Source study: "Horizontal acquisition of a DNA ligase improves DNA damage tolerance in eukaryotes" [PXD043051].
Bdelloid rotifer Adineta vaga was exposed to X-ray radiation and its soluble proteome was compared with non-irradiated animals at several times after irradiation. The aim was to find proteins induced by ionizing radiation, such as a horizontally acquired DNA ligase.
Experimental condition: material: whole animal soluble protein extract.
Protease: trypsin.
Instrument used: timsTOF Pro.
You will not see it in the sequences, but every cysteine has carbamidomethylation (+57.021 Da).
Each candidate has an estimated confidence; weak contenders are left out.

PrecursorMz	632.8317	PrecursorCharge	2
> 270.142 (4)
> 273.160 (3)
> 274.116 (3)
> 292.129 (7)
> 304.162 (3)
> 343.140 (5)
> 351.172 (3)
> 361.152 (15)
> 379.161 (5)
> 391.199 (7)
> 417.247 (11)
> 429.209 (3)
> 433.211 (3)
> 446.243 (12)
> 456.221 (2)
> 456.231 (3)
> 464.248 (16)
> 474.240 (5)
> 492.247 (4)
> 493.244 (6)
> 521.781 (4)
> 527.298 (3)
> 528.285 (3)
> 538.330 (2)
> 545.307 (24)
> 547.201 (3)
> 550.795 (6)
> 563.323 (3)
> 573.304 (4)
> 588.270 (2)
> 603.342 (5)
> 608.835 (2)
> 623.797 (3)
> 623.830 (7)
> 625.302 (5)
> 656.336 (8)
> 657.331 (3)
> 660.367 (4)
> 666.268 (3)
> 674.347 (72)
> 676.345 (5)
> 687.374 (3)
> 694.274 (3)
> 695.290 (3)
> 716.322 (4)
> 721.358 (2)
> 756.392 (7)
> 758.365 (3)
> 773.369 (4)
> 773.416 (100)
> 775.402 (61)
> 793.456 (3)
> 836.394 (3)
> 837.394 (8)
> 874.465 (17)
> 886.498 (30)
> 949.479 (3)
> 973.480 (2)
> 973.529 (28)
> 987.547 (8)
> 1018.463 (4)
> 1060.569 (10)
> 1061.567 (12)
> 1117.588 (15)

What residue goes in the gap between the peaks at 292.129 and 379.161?
The two peaks differ by 87.032; this matches serine (S), residue mass 87.032.

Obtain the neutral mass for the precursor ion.
First m/z − 1.00728, then × 2: 1263.649 Da.

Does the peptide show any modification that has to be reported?
No.

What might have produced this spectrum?
FGSSIVEQIER (prob. 99%)

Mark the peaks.
773.42 = y6, 674.35 = y5, 886.50 = y7, 973.53 = y8, 545.31 = y4, 464.25 = a5, 361.15 = b4-H2O, 1117.59 = y10, 1061.57 = y9 M+1, 417.25 = y3, 1060.57 = y9, 656.34 = y5-H2O, 623.83 = parent-H2O^2, 756.39 = y6-NH3, 292.13 = b3, 474.24 = b5-H2O, 379.16 = b4, 521.78 = y9-H2O^2, 492.25 = b5, 573.30 = b6-H2O, 528.29 = y4-NH3, 304.16 = y2, 274.12 = b3-H2O, 527.30 = y4-H2O, 657.33 = y5-NH3

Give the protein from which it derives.
Transcription factor 25-like protein (EDS130_LOCUS16476, A0A814J3X5, Adineta ricciae), residues 271 to 281; number of other genes with the same peptide: 10.

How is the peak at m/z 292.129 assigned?
m/z 292.129 is labelled b3, which refers to the first 3 residues (FGS), charge 1+.

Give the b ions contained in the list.
b3, b4 and b5.

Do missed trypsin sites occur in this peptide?
No missed cleavages.